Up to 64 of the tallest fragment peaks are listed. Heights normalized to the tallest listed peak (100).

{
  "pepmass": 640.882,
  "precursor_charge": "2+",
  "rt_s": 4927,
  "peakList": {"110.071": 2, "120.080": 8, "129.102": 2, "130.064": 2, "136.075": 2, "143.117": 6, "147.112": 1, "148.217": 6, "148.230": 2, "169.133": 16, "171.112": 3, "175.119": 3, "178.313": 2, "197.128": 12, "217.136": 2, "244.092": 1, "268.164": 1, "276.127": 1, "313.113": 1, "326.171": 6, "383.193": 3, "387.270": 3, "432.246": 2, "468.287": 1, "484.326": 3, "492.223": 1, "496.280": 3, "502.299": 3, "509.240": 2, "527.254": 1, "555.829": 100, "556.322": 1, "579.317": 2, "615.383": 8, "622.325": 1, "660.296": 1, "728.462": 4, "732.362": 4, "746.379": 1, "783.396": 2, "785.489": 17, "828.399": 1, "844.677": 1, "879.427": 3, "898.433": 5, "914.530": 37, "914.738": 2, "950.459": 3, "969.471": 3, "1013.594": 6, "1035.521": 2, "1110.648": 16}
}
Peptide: AVPVEGIIDVIR, probability 0.99
Elemental formula: C58H101N15O17; Explained intensity: 76%; Bonds covered: 9 of 11; Protein: Nicotinamide-nucleotide adenylyltransferase (AAT19DRAFT_15957, A0A2T0A5A4); Location: 271-282; Organism: Rhodotorula toruloides; Precursor neutral mass: 1279.749 Da
Ions assigned: a2 = 143.117 | internal-VP-CO = 169.133 | b2 = 171.112 | y1 = 175.119 | internal-VP = 197.128 | b3 = 268.164 | internal-PVE = 326.171 | internal-PVEG = 383.193 | y3 = 387.270 | b5 = 496.280 | y4 = 502.299 | y10^2+ = 555.829 | y5 = 615.383 | y6 = 728.462 | y7 = 785.489 | y8 = 914.530 | y9 = 1013.594 | y10 = 1110.648

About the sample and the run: Organisms in this study: Yarrowia lipolytica and Rhodotorula toruloides. Experimental condition: strain: IFO0880; material: cells; method: label-free data-dependent acquisition, Orbitrap Fusion Lumos. enzyme=trypsin. Peptide fragmentation: HCD.